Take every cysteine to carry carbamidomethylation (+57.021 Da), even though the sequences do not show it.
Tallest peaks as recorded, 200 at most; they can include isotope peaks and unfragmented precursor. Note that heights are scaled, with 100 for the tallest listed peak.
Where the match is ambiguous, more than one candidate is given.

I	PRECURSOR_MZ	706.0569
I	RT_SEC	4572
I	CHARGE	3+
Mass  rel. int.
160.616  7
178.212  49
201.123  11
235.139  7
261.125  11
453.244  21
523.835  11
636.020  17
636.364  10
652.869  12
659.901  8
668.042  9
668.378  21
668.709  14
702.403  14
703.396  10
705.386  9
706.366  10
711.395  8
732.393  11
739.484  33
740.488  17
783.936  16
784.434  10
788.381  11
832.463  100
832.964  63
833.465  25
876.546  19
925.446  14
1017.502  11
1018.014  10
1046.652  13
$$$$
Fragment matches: 739.484 -> y6; 876.546 -> y7 +H; 1046.652 -> y9 +GL; 523.835 -> y9(2+); 652.869 -> y11(2+) +EE; 702.403 -> y12(2+) +V; 783.936 -> y13(2+) +Y; 832.463 -> y14(2+) +P; 636.020 -> y15(3+) +K[+114.0429]; 453.244 -> b3 +[-17.0265]-QVK[+114.0429]; 261.125 -> int PY; 740.488 -> y6 M+1; 784.434 -> y13(2+) M+1; 832.964 -> y14(2+) M+1; 833.465 -> y14(2+) M+2
Candidates: {"[-17.0265]-QVK[+114.0429]PYVEEGLHPQIIIR": "90%"}
Modifications: cyclisation to pyroglutamate on the N-terminus and a diglycine remnant of ubiquitin on K3
Formula: C97H154N26O27
Error: +0.6 ppm
Matched intensity: 62%
Bonds covered: 8 of 16
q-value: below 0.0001
Order taken from the database: Q1-V2, G9-L10, P12-R17

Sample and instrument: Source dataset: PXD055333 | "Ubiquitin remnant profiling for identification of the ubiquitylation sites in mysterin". Sample species: Homo sapiens. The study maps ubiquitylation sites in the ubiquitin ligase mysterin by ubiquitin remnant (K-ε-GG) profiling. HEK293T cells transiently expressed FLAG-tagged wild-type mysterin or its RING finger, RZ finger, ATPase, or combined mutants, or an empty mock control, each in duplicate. Protease used: trypsin. Acquisition: HCD on Orbitrap Fusion Lumos.